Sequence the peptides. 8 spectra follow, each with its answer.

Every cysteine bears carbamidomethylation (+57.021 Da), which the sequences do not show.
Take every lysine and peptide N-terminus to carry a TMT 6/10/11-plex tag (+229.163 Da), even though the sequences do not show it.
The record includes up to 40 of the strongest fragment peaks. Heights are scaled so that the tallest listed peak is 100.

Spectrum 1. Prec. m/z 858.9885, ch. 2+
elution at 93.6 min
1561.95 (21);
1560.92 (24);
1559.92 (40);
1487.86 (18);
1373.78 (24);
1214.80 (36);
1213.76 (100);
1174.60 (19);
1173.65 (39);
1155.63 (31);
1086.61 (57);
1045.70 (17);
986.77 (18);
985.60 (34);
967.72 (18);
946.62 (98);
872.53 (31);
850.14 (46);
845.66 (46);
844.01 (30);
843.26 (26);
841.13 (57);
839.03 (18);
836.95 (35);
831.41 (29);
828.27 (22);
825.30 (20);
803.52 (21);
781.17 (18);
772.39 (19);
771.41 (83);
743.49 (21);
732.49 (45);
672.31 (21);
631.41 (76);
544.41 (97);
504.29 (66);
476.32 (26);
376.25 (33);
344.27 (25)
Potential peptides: {"NCPAVTLTSPAK": "99%"}
Elemental formula: C69[13C]8H131N17[15N]2O22S
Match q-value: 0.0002
Ions assigned: 344.27 -> b1, 376.25 -> y1, 476.32 -> a2, 504.29 -> b2, 544.41 -> y3, 631.41 -> y4, 672.31 -> b4, 732.49 -> y5, 743.49 -> a5, 771.41 -> b5, 772.39 -> b5 M+1, 845.66 -> y6, 850.14 -> precursor-H2O++, 872.53 -> b6, 946.62 -> y7, 985.60 -> b7, 986.77 -> b7 M+1, 1045.70 -> y8, 1086.61 -> b8, 1155.63 -> b9-H2O, 1173.65 -> b9, 1174.60 -> b9 M+1, 1213.76 -> y10, 1214.80 -> y10 M+1, 1373.78 -> y11

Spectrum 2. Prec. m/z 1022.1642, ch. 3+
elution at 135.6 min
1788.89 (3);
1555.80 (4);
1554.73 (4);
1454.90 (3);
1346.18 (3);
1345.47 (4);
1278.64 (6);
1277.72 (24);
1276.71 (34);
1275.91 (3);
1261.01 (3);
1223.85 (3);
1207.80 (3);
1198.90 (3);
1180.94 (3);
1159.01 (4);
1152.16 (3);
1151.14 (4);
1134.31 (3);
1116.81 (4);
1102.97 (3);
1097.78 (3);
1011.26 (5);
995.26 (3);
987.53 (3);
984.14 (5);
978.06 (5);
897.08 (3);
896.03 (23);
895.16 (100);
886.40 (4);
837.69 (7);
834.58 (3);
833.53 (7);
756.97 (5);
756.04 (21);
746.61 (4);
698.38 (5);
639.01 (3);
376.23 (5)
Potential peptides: {"FREFLESQEDYDPCWSLQEK": "90%"}
Elemental formula: C132[13C]8H204N30[15N]2O43S
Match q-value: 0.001
Ions assigned: 376.23 -> y1, 639.01 -> y8++, 698.38 -> b9++, 746.61 -> y4, 756.04 -> b10++, 833.53 -> y5, 834.58 -> y5 M+1, 837.69 -> b11++, 895.16 -> b12++, 1116.81 -> b15++, 1151.14 -> b16-H2O++, 1276.71 -> y8, 1277.72 -> y8 M+1, 1554.73 -> y10, 1555.80 -> y10 M+1, 1788.89 -> b12

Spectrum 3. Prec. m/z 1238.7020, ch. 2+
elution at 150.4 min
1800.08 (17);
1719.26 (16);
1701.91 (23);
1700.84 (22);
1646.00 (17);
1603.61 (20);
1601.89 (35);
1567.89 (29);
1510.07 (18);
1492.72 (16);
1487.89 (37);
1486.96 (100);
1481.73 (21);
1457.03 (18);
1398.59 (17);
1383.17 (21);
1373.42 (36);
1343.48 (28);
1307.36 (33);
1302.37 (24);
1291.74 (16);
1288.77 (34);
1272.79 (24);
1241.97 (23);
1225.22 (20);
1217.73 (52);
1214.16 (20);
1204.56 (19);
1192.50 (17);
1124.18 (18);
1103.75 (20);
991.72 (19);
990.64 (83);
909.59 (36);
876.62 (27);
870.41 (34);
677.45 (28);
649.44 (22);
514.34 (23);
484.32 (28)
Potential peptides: {"VGQYVVDLTSFEQLALPVLR": "99%"}
Elemental formula: C112[13C]4H187N26[15N]O32
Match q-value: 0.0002
Ions assigned: 484.32 -> y4, 514.34 -> b3, 649.44 -> a4, 677.45 -> b4, 909.59 -> y8, 990.64 -> b7, 991.72 -> b7 M+1, 1103.75 -> b8, 1204.56 -> b9, 1272.79 -> y11, 1291.74 -> b10, 1486.96 -> y13, 1487.89 -> y13 M+1, 1567.89 -> b12, 1601.89 -> y14, 1700.84 -> y15, 1701.91 -> y15 M+1, 1800.08 -> y16

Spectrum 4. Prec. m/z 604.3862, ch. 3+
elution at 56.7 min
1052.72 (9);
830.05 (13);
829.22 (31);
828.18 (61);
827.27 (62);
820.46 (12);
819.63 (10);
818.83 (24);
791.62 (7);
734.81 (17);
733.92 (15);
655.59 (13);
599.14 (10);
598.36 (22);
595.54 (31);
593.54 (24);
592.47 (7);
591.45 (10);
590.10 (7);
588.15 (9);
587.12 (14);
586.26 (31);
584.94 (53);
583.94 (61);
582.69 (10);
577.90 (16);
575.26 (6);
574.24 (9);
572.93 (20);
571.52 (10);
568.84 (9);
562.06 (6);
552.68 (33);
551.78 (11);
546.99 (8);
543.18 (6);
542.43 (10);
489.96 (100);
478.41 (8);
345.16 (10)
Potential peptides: {"DGKPVQPVKR": "90%"}
Elemental formula: C73[13C]12H146N19[15N]3O20
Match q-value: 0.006
Ions assigned: 345.16 -> b1, 489.96 -> y9+++, 542.43 -> b6++, 598.36 -> precursor-H2O+++, 733.92 -> y9++, 818.83 -> b9++, 1052.72 -> y7

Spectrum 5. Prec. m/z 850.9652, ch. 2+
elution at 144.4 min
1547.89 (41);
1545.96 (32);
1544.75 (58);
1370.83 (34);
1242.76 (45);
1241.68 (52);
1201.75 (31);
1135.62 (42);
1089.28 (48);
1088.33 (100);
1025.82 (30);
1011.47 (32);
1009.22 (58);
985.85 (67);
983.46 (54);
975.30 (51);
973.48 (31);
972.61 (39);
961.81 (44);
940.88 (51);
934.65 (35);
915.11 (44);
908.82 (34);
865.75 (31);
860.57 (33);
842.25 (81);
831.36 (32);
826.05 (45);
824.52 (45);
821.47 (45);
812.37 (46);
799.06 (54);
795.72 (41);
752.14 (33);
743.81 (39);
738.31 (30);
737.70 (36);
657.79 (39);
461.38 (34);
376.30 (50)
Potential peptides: {"TEASQLLYFLMR": "90%"}
Elemental formula: C75[13C]4H126N17[15N]O21S
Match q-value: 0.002
Ions assigned: 842.25 -> precursor-H2O++, 972.61 -> b7, 1135.62 -> b8, 1241.68 -> y10, 1242.76 -> y10 M+1, 1370.83 -> y11

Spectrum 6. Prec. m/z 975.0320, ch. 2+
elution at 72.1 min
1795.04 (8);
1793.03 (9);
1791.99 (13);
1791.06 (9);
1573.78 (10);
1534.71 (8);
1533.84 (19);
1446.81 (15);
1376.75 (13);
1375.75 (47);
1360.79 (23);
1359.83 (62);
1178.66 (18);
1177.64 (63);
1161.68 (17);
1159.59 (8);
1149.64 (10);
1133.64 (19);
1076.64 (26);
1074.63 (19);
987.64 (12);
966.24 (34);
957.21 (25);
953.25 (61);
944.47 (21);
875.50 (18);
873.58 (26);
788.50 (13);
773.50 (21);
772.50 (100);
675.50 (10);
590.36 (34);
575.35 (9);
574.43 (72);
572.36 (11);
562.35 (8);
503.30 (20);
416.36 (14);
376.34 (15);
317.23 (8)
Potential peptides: {"SVSSPTSSNTPTPTK": "99%"}
Elemental formula: C77[13C]8H143N19[15N]2O30
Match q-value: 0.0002
Ions assigned: 317.23 -> b1, 376.34 -> y1, 416.36 -> b2, 503.30 -> b3, 562.35 -> a4, 572.36 -> b4-H2O, 574.43 -> y3, 575.35 -> y3 M+1, 590.36 -> b4, 675.50 -> y4, 772.50 -> y5, 773.50 -> y5 M+1, 788.50 -> b6, 873.58 -> y6, 875.50 -> b7, 944.47 -> b8-H2O, 966.24 -> precursor-H2O++, 987.64 -> y7, 1074.63 -> y8, 1076.64 -> b9, 1149.64 -> a10, 1159.59 -> b10-H2O, 1161.68 -> y9, 1177.64 -> b10, 1178.66 -> b10 M+1, 1359.83 -> y11, 1360.79 -> y11 M+1, 1375.75 -> b12, 1376.75 -> b12 M+1, 1446.81 -> y12, 1533.84 -> y13, 1534.71 -> y13 M+1, 1573.78 -> b14

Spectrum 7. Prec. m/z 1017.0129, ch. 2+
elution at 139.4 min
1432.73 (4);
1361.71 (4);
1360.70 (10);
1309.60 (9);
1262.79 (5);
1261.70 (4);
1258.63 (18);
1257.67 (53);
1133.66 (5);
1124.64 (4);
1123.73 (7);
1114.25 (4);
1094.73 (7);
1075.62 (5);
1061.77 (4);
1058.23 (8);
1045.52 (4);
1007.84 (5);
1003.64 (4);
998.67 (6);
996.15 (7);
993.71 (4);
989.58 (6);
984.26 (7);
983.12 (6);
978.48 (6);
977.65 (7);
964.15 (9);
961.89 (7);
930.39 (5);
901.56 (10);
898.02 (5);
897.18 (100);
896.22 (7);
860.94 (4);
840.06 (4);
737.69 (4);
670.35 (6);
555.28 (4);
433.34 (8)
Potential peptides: {"SLGWVEMTEEELAPGR": "90%"}
Elemental formula: C86[13C]4H142N21[15N]O29S
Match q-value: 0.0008
Ions assigned: 901.56 -> b6, 1133.66 -> b8, 1261.70 -> y11, 1262.79 -> b9, 1360.70 -> y12, 1361.71 -> y12 M+1

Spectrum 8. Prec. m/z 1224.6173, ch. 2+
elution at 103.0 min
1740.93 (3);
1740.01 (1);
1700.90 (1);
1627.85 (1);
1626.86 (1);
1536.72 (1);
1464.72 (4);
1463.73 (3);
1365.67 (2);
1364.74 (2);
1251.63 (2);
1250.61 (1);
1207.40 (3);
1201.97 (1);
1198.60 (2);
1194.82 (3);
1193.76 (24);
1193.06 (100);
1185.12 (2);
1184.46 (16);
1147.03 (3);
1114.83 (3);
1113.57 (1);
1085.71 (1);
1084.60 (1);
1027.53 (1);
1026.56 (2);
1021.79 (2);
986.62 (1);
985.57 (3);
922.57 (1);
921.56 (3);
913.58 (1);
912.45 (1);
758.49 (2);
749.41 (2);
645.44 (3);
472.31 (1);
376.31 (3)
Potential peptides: {"LEYNYNSHNVYIM(ox)ADK": "90%"}
Elemental formula: C104[13C]8H168N24[15N]2O33S
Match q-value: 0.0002
Ions assigned: 376.31 -> y1, 472.31 -> b2, 749.41 -> b4, 912.45 -> b5, 985.57 -> y6, 986.62 -> y6 M+1, 1026.56 -> b6, 1084.60 -> y7, 1113.57 -> b7, 1250.61 -> b8, 1364.74 -> b9, 1365.67 -> b9 M+1, 1463.73 -> b10, 1626.86 -> b11

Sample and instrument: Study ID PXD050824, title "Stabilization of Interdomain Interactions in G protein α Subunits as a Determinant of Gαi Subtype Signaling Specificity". Derived from Homo sapiens. Proximity-labeling proteomics compared the interaction partners of the closely related G protein subunits Gαi1 and Gαi2 to explain why Gαi1 engages targets such as PDZ-RhoGEF more strongly. Labeled proteins were digested on bead, multiplexed with TMT 11-plex and fractionated, so each run mixes all conditions. Digestion was done with trypsin. Run on Orbitrap Fusion, fragmented with CID. Fragment tolerance: 0.5 m/z.